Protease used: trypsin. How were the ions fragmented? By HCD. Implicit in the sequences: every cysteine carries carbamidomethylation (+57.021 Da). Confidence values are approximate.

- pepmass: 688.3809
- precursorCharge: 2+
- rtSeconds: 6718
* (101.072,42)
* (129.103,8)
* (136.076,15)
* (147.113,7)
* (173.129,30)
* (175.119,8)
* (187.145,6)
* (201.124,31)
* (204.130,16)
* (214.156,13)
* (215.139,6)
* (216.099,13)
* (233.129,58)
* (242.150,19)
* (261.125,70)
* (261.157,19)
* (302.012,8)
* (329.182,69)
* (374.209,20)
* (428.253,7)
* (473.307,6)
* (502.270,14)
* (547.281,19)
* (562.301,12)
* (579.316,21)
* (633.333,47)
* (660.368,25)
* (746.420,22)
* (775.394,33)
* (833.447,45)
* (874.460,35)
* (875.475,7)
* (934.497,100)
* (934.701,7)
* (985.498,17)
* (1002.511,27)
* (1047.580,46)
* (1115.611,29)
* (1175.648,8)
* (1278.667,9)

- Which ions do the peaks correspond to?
  175.119 -> y1 +R, 562.301 -> y5, 633.333 -> y6 +A, 746.420 -> y7 +I, 833.447 -> y8 +S, 934.497 -> y9 +T, 1047.580 -> y10 +I, 1175.648 -> y11 +Q, 201.124 -> b2 +SL, 329.182 -> b3 +Q, 579.316 -> y11-18^2, 173.129 -> a2, 187.145 -> int(IT-28), 214.156 -> int(LQ-28), 215.139 -> int(IT), 242.150 -> int(LQ), 101.072 -> imm(Q)

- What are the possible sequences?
  SLQITSIANATTR (secure, 99%)

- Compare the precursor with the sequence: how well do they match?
  Taking 688.3806 as the calculated m/z, the error equals +0.4 ppm.

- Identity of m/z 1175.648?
  The signal at m/z 1175.648 is annotated y11: the last 11 residues (QITSIANATTR), charge 1+.

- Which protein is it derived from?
  Hydroxyacyl-coenzyme A dehydrogenase, mitochondrial (HADH, Q16836), residues 150 to 162.

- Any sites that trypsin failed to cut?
  Zero.